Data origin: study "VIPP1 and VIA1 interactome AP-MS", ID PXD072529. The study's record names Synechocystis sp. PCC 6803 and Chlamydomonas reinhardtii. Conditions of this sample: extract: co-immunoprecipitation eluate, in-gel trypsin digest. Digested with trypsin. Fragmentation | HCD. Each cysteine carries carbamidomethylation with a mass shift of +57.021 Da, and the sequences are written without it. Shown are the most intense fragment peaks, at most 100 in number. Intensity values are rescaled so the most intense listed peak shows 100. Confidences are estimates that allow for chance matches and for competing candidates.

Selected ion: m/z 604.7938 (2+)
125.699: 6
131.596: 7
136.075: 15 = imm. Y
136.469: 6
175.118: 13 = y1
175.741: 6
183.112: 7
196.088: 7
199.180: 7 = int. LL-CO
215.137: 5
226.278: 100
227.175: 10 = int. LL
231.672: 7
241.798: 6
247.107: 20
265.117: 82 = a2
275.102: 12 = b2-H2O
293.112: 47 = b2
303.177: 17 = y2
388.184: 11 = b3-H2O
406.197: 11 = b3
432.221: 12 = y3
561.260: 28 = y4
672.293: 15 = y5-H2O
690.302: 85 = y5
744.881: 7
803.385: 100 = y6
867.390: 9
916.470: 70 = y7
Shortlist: {"EYLLEEEQR": "firm, 99%"}
PTMs: none
Elemental formula: C52H81N13O20
Monoisotopic mass: 1207.5721 Da
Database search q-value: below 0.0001
Residues whose order the peaks leave open: E1-Y2